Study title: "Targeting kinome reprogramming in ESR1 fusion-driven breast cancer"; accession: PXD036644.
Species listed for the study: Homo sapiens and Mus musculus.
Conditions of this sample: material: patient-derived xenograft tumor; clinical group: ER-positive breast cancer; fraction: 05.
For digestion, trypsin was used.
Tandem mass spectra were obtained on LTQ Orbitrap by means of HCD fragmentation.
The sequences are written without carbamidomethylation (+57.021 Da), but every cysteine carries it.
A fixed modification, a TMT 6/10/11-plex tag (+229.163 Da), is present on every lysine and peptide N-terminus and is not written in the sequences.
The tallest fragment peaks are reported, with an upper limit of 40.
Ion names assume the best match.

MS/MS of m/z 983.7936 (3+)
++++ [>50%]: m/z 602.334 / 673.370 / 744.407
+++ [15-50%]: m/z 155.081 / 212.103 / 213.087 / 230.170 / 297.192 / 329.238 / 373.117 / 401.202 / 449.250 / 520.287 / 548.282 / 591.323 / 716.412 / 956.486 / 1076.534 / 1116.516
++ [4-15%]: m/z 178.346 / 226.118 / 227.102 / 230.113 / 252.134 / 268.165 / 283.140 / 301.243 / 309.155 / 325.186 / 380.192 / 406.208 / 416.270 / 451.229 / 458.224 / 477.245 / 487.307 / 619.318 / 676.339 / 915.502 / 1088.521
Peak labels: 401.20: y(4) | 458.22: y(5) | 1076.53: y(13) | 329.24: b(1) | 416.27: b(2) | 487.31: b(3) | 602.33: b(4) | 673.37: b(5) | 744.41: b(6) | 956.49: b(8) | 1116.52: b(9) | 301.24: a(1) | 716.41: a(6) | 1088.52: a(9) | 155.08: internal PG | 212.10: internal GPG | 213.09: internal PD | 226.12: internal PGA | 227.10: internal PE | 230.11: internal QT | 252.13: internal PPG | 268.17: internal PGI | 283.14: internal GPGA | 309.16: internal PGPG | 325.19: internal GPGI | 373.12: internal PDC | 380.19: internal PGPGA | 406.21: internal PPGPG | 451.23: internal PGPGAA | 477.25: internal PPGPGA | 230.17: cleaved tag
Best candidate: VSADAAPDCPETSNQTPPGPGAAAGPGID
Estimated probability: 0.90
Calculated monoisotopic mass: 2948.3661 Da
Precursor mass error: -2.4 ppm
Intensity explained: 84%
Cleavages seen: 11 of 28
From protein: tRNA (guanine(26)-N(2))-dimethyltransferase (TRMT1, Q9NXH9)